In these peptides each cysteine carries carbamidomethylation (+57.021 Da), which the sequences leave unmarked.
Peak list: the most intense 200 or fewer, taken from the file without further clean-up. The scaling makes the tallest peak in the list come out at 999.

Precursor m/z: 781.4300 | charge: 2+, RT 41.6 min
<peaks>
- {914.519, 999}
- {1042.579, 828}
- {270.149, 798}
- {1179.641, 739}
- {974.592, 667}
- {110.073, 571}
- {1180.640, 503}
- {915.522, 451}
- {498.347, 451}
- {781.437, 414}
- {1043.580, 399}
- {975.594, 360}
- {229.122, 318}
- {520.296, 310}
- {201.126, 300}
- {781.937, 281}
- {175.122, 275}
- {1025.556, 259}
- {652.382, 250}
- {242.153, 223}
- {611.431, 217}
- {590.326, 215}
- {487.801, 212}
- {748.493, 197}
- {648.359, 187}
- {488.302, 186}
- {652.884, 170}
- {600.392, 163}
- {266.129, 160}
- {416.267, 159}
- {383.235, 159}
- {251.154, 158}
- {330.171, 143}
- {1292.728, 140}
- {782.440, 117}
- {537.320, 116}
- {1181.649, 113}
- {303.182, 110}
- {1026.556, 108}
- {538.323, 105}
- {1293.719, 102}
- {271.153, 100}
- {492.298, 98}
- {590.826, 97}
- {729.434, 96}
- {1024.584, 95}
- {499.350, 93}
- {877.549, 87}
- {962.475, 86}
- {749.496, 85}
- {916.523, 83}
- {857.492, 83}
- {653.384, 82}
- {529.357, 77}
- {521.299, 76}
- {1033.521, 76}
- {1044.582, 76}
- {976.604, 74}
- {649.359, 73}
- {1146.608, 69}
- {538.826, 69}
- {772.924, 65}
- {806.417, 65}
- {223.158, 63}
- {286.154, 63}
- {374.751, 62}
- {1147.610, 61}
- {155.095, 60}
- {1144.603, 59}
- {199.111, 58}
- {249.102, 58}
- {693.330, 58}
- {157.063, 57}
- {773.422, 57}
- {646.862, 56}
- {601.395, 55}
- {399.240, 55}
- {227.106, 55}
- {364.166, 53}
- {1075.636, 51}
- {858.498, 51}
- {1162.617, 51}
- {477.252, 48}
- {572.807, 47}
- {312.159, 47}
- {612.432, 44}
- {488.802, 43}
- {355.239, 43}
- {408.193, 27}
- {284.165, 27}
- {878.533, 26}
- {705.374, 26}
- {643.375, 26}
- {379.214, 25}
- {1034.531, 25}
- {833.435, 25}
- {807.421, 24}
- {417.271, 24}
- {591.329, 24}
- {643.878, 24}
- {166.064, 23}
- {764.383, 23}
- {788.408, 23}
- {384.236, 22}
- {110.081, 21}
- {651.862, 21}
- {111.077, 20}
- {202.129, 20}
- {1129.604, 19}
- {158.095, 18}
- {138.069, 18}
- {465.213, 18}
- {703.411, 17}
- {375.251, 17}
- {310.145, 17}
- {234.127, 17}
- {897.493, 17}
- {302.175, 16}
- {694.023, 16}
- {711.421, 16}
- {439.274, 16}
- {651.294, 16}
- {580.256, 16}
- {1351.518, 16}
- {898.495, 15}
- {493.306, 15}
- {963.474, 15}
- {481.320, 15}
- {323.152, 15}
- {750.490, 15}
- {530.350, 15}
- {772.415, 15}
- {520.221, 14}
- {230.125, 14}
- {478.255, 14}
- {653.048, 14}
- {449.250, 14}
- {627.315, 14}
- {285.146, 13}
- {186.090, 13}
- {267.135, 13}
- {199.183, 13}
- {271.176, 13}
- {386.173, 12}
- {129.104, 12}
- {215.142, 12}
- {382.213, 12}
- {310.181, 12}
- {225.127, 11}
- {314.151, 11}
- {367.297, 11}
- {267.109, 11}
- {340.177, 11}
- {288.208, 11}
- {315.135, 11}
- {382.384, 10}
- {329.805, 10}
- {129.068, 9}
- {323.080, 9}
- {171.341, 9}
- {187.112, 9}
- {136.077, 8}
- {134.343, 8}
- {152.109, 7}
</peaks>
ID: [Acetyl]-NILHQGQEAILQR, very strong
Modifications: acetylation on the N-terminus
Monoisotopic mass: 1560.8372 Da
Precursor mass error: +5.3 ppm
Explained intensity: 65%
Backbone bonds with an ion: 12 of 12
Protein match: m7GpppX diphosphatase (DCPS, Q96C86)
Position in protein: 243-255
Taxon: Homo sapiens
Order not shown by the fragments: none
Peaks accounted for: 175.12 -> y1, 303.18 -> y2, 416.27 -> y3, 529.36 -> y4, 600.39 -> y5, 729.43 -> y6, 857.49 -> y7, 914.52 -> y8, 1042.58 -> y9, 1179.64 -> y10, 590.33 -> y10++, 1292.73 -> y11, 646.86 -> y11++, 703.41 -> y12++, 157.06 -> b1, 270.15 -> b2, 383.24 -> b3, 520.30 -> b4, 648.36 -> b5, 705.37 -> b6, 833.44 -> b7, 962.48 -> b8, 1033.52 -> b9, 1146.61 -> b10, 158.10 -> y1-NH3, 286.15 -> y2-NH3, 399.24 -> y3-NH3, 711.42 -> y6-H2O, 897.49 -> y8-NH3, 449.25 -> y8-NH3++, 1025.56 -> y9-NH3, 1162.62 -> y10-NH3, 129.07 -> a1, 242.15 -> a2, 355.24 -> a3, 492.30 -> a4, 772.92 -> precursor-NH3++, 781.44 -> precursor++, 186.09 -> int QG, 223.16 -> int LH-CO, 251.15 -> int LH, 266.13 -> int HQ, 314.15 -> int QGQ, 315.14 -> int GQE, 323.15 -> int HQG, 379.21 -> int LHQ, 386.17 -> int GQEA, 110.07 -> immonium H, 111.08 -> immonium H iso1, 267.14 -> int HQ iso1, 271.15 -> b2 iso1, 384.24 -> b3 iso1, 417.27 -> y3 iso1, 493.31 -> a4 iso1, 521.30 -> b4 iso1, 590.83 -> y10++ iso1, 591.33 -> y10++ iso2, 601.40 -> y5 iso1, 649.36 -> b5 iso1, 773.42 -> precursor-NH3++ iso1, 781.94 -> precursor++ iso1, 782.44 -> precursor++ iso2, 858.50 -> y7 iso1, 898.50 -> y8-NH3 iso1, 915.52 -> y8 iso1, 916.52 -> y8 iso2, 963.47 -> b8 iso1, 1026.56 -> y9-NH3 iso1, 1034.53 -> b9 iso1, 1043.58 -> y9 iso1, 1044.58 -> y9 iso2, 1147.61 -> b10 iso1, 1180.64 -> y10 iso1, 1181.65 -> y10 iso2

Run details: The sample analysed here came from Homo sapiens. Proteins were subjected to digestion with trypsin. MS2 fragmentation method: HCD.